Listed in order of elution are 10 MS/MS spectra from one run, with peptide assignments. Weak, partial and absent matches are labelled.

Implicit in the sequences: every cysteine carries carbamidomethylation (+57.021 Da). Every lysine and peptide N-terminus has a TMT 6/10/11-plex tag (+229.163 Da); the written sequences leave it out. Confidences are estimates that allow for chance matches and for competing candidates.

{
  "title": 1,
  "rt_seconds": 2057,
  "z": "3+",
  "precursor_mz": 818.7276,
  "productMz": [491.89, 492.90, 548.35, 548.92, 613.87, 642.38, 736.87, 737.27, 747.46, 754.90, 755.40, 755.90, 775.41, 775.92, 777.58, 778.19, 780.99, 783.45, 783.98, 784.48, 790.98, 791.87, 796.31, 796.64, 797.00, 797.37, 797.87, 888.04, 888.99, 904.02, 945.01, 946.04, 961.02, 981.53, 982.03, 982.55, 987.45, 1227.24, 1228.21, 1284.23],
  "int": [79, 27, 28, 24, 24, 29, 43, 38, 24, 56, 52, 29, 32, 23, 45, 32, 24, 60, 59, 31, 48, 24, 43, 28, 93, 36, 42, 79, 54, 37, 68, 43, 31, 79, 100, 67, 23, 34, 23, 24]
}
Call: RGP(ox)P(ox)GAP(ox)GEMGPQGPP(ox)GEP(ox)GFR
Estimated confidence: 25%
Next best: RGPP(ox)GAP(ox)GEM(ox)GPQGPP(ox)GEP(ox)GFR (confidence 10%)
Interpreted peaks for the first candidate: 491.89 is y(4) | 492.90 is y(4) 13C | 548.35 is b(9)(2+) | 613.87 is y(12)(2+) or b(10)(2+) | 642.38 is b(11)(2+) | 754.90 is b(13)(2+) | 783.45 is b(14)(2+) | 790.98 is y(7) | 791.87 is y(7) 13C | 797.00 is b(6) | 888.04 is y(8) | 888.99 is y(8) 13C | 945.01 is y(9) | 946.04 is y(9) 13C | 982.03 is b(18)(2+) | 1227.24 is y(12) or b(10) | 1284.23 is b(11)

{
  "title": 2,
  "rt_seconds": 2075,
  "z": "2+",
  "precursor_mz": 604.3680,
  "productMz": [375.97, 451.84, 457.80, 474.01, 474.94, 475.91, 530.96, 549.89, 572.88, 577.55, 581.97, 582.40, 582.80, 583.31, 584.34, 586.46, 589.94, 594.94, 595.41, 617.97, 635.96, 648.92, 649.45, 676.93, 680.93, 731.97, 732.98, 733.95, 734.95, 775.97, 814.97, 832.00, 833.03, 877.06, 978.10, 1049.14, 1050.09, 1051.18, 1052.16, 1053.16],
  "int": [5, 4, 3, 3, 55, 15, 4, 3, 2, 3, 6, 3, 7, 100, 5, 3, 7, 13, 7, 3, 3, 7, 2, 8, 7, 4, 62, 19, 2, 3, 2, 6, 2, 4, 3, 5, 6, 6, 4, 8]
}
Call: TTVSN(deam)VK
Estimated confidence: 95%
Next best: none
Interpreted peaks: 375.97 is y(1) | 474.94 is y(2) | 475.91 is y(2) 13C | 530.96 is b(3) | 572.88 is y(3)-NH3 | 589.94 is y(3) | 594.94 is parent-H2O(2+) | 617.97 is b(4) | 676.93 is y(4) | 732.98 is b(5) | 733.95 is b(5) 13C | 775.97 is y(5) | 814.97 is b(6)-NH3 | 832.00 is b(6) | 833.03 is b(6) 13C | 877.06 is y(6)

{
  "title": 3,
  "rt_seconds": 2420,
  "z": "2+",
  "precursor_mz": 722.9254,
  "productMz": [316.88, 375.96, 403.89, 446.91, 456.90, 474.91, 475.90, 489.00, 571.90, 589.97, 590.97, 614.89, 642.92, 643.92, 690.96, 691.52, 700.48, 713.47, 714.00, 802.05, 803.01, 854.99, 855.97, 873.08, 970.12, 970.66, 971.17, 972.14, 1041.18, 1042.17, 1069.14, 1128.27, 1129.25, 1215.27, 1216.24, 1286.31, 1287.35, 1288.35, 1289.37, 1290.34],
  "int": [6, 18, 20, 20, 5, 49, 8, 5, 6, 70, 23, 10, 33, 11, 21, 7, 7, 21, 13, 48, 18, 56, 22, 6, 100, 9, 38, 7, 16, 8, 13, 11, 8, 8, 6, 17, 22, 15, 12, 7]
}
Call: SSAPAPDTLK
Estimated confidence: 99%
Next best: none
Interpreted peaks: 316.88 is b(1) | 375.96 is y(1) | 403.89 is b(2) | 446.91 is a(3) | 456.90 is b(3)-H2O | 474.91 is b(3) | 475.90 is b(3) 13C | 489.00 is y(2) | 571.90 is b(4) | 589.97 is y(3) | 590.97 is y(3) 13C | 642.92 is b(5) | 643.92 is b(5) 13C | 713.47 is parent-H2O(2+) | 802.05 is y(5) | 803.01 is y(5) 13C | 854.99 is b(7) | 855.97 is b(7) 13C | 873.08 is y(6) | 970.12 is y(7) | 1041.18 is y(8) | 1042.17 is y(8) 13C | 1069.14 is b(9) | 1128.27 is y(9) | 1129.25 is y(9) 13C

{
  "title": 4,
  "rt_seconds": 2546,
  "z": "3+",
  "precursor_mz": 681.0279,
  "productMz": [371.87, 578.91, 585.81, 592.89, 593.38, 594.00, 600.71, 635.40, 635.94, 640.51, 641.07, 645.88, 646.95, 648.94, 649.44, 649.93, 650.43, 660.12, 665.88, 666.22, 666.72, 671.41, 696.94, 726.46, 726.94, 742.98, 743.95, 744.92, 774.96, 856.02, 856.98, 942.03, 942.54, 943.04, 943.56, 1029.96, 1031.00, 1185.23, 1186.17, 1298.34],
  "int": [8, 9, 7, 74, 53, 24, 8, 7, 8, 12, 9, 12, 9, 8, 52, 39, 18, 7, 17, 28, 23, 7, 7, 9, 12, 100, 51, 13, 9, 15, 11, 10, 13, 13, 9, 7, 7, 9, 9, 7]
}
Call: GRP(ox)GTP(ox)GTAEIPGPP(ox)GFR
Estimated confidence: 30%
Next best: none
Interpreted peaks: 371.87 is y(7)(2+) | 578.91 is y(11)(2+) | 592.89 is b(10)(2+) | 640.51 is b(11)-H2O(2+) | 645.88 is y(6) | 649.44 is b(11)(2+) | 696.94 is b(5)-NH3 | 726.94 is b(13)(2+) | 742.98 is y(7) | 743.95 is y(7) 13C | 774.96 is b(14)(2+) | 856.02 is y(8) | 856.98 is y(8) 13C | 1185.23 is b(10) | 1186.17 is b(10) 13C | 1298.34 is b(11)

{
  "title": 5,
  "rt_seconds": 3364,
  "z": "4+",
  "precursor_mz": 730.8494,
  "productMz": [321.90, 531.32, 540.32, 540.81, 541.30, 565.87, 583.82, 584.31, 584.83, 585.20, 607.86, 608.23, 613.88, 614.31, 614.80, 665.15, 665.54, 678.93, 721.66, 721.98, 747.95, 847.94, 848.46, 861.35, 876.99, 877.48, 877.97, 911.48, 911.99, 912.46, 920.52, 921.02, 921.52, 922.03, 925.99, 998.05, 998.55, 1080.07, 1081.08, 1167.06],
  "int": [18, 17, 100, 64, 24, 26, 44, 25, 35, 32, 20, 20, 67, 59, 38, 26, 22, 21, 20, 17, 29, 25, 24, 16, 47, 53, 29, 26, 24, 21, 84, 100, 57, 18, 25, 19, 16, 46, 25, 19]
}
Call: LMHTAAGDEGGGQSLVSPGSCLEDFR
Estimated confidence: 90%
Next best: none
Interpreted peaks: 321.90 is y(2) | 565.87 is y(4) | 678.93 is y(5) | 877.48 is b(16)(2+) | 921.02 is b(17)(2+) | 925.99 is y(7) | 998.05 is b(19)(2+) | 1080.07 is y(9) | 1081.08 is y(9) 13C | 1167.06 is y(10)

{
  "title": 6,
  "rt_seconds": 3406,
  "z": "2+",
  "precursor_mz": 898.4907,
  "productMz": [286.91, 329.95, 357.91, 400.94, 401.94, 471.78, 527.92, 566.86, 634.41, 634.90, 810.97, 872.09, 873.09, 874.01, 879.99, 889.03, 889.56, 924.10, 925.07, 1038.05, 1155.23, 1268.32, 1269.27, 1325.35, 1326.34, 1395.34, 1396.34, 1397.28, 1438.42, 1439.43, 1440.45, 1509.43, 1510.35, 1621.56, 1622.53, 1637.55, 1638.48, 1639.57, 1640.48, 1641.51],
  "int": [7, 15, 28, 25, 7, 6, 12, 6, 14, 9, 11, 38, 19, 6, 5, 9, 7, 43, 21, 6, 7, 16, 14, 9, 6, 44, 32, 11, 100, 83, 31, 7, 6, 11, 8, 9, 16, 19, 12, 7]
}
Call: GAP(ox)GP(ox)P(ox)GLP(ox)GSVDLLR
Estimated confidence: 75%
Next best: none
Interpreted peaks: 286.91 is b(1) | 329.95 is a(2) | 357.91 is b(2) | 400.94 is y(3) | 401.94 is y(3) 13C | 527.92 is b(4) | 634.41 is y(12)(2+) | 810.97 is b(7) | 872.09 is y(8) | 873.09 is y(8) 13C | 889.03 is parent-H2O(2+) | 924.10 is b(8) | 925.07 is b(8) 13C | 1155.23 is y(11) | 1268.32 is y(12) | 1269.27 is y(12) 13C | 1325.35 is y(13) | 1326.34 is y(13) 13C | 1395.34 is b(13) | 1396.34 is b(13) 13C | 1438.42 is y(14) | 1439.43 is y(14) 13C | 1509.43 is y(15) | 1510.35 is y(15) 13C | 1621.56 is b(15) | 1622.53 is b(15) 13C

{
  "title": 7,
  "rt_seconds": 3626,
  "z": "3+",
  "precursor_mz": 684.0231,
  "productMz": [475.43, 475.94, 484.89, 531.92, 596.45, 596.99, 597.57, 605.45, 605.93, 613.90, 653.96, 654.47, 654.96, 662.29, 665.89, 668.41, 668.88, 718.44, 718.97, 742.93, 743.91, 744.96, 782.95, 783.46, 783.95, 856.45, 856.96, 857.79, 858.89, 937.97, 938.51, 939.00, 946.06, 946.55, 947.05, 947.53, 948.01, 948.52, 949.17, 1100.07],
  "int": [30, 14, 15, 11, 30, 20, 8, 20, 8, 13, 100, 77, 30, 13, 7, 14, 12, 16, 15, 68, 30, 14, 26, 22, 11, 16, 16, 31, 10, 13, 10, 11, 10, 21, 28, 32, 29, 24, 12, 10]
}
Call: SKFELEN(deam)EEFYR
Estimated confidence: 95%
Next best: none
Interpreted peaks: 475.94 is b(4)(2+) | 596.99 is b(6)(2+) | 654.47 is b(7)(2+) | 718.97 is b(8)(2+) | 783.46 is b(9)(2+) | 856.96 is b(10)(2+) | 938.51 is b(11)(2+)

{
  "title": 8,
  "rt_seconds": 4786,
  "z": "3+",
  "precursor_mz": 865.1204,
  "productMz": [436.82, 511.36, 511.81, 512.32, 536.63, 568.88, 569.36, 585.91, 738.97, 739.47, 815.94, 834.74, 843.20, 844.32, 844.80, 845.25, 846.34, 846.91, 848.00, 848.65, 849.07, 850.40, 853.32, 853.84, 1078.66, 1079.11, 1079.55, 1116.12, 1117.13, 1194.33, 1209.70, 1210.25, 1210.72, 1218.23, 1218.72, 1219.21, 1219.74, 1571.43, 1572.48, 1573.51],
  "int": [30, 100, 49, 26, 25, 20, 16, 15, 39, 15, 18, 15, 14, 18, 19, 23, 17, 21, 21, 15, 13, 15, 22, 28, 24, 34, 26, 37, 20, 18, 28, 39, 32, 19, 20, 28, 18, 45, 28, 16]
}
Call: DTLQEANDILNN(deam)LKDFDR
Estimated confidence: 30%
Next best: DTLQEANDILN(deam)NLKDFDR (confidence 15%); DTLQEAN(deam)DILNNLKDFDR (confidence 5%)
Interpreted peaks for the first candidate: 436.82 is y(3) | 511.36 is y(6)(2+) | 569.36 is y(12)(3+) or y(7)(2+) | 738.97 is y(10)(2+) | 815.94 is b(5) | 843.20 is b(13)(2+) | 844.80 is y(12)-H2O(2+) | 853.84 is y(12)(2+) | 1079.11 is b(15)(2+) | 1116.12 is b(8) | 1117.13 is b(8) 13C | 1210.25 is b(17)(2+) | 1571.43 is b(12) | 1572.48 is b(12) 13C

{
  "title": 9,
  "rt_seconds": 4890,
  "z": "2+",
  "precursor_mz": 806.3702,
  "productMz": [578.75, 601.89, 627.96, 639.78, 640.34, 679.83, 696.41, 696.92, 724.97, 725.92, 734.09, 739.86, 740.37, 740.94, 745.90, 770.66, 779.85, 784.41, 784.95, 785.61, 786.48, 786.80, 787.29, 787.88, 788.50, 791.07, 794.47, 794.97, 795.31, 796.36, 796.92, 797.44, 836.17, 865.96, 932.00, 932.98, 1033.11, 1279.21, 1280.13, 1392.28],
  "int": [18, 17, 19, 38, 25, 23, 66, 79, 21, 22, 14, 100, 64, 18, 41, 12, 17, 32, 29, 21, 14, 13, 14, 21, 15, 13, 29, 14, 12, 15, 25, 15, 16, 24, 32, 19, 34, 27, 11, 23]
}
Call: NECLWTDMLSN
Estimated confidence: 99%
Next best: none
Interpreted peaks: 578.75 is y(5) | 679.83 is y(6) | 745.90 is b(4) | 796.92 is parent-H2O(2+) | 865.96 is y(7) | 932.00 is b(5) | 932.98 is b(5) 13C | 1033.11 is b(6) | 1279.21 is b(8) | 1280.13 is b(8) 13C | 1392.28 is b(9)

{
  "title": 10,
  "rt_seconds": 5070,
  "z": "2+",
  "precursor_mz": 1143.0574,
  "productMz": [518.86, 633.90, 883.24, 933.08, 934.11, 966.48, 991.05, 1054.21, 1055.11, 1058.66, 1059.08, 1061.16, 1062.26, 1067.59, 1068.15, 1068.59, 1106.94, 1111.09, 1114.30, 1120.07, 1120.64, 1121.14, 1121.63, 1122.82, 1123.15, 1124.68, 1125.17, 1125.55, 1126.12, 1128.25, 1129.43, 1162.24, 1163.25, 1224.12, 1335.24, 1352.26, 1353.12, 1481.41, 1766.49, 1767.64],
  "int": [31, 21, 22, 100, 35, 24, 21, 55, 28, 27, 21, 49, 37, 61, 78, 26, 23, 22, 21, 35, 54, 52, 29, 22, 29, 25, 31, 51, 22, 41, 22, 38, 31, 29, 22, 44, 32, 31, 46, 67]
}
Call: no confident match

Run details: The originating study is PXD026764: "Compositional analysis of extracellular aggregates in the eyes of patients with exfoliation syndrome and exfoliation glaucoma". Species: Homo sapiens. Sample details: material: lens capsule; fraction: 21% acetonitrile elution step. Protease used: trypsin. Run on Orbitrap Fusion, fragmented with CID. Fragments were measured at unit resolution, so match them within 0.5 m/z.